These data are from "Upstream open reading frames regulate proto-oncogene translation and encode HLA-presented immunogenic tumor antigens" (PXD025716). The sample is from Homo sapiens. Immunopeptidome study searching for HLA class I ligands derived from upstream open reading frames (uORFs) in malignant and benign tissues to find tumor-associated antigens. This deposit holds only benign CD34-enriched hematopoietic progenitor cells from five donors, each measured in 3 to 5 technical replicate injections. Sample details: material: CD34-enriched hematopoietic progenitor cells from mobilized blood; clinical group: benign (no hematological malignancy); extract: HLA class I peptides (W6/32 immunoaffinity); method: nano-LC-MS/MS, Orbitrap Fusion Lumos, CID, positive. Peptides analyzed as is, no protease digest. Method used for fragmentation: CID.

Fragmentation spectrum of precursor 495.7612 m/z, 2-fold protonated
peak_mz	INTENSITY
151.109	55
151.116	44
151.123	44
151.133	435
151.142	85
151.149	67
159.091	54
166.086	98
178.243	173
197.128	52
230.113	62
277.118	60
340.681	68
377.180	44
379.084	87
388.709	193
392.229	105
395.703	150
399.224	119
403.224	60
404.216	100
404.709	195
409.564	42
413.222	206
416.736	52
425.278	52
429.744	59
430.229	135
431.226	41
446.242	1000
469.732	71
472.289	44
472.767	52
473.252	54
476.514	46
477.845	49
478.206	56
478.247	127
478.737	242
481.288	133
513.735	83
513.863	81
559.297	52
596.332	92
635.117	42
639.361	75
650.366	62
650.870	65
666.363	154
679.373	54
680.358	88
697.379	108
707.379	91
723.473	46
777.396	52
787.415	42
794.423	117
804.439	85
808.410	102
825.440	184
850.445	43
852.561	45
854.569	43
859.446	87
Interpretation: WPRGVTQF - near certain, 99%
Formula: C47H67N13O11
Monoisotopic mass: 989.5083 Da
Explained intensity: 26%
Bond coverage: 5 of 7
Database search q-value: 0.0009
Source protein: Cleavage and polyadenylation specificity factor subunit 5 (NUDT21, O43809)
Position in protein: 13-20
Species: Homo sapiens
Precursor neutral mass: 989.508 Da
Order not fixed by the main ion series: R3-V5
Assigned peaks: 166.086 (y1) | 707.379 (y6) | 804.439 (y7) | 596.332 (b5) | 697.379 (b6) | 825.440 (b7) | 413.222 (b7^2) | 277.118 (y2-NH3) | 377.180 (y3-H2O) | 787.415 (y7-NH3) | 679.373 (b6-H2O) | 680.358 (b6-NH3) | 340.681 (b6-NH3^2) | 808.410 (b7-NH3) | 404.216 (b7-H2O^2) | 404.709 (b7-NH3^2) | 639.361 (PRGVTQ internal) | 159.091 (imm. W)